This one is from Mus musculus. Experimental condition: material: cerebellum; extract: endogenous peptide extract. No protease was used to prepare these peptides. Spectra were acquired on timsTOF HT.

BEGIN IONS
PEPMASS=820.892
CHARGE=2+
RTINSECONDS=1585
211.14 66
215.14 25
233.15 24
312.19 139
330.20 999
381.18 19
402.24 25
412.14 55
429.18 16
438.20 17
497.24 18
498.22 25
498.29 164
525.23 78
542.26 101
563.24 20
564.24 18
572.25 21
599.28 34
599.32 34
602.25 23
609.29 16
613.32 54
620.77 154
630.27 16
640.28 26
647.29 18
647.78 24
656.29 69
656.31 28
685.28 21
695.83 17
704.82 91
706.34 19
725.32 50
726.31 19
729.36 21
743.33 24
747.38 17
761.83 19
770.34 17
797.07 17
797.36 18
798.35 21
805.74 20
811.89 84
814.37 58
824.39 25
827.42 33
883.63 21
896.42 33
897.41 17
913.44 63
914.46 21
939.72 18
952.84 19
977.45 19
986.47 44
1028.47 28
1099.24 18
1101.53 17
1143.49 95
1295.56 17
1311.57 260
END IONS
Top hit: GAGENLGGSAVDDPAPLT
Confidence in the match: firm
PTMs: none | Formula: C68H109N19O28 | Theoretical neutral mass: 1639.7689 Da | Intensity explained: 69% | Backbone bonds with an ion: 11 of 17 | From protein: Pituitary adenylate cyclase-activating polypeptide (Adcyap1, O70176) | Precursor neutral mass: 1639.769 Da
Annotation:
* 233.15 = y2
* 330.20 = y3
* 498.29 = y5
* 613.32 = y6
* 827.42 = y8
* 429.18 = b5
* 542.26 = b6
* 599.28 = b7
* 656.29 = b8
* 743.33 = b9
* 814.37 = b10
* 913.44 = b11
* 1028.47 = b12
* 1143.49 = b13
* 1311.57 = b15
* 215.14 = y2-H2O
* 312.19 = y3-H2O
* 412.14 = b5-NH3
* 525.23 = b6-NH3
* 725.32 = b9-H2O
* 726.31 = b9-NH3
* 896.42 = b11-NH3
* 811.89 = prec-H2O²⁺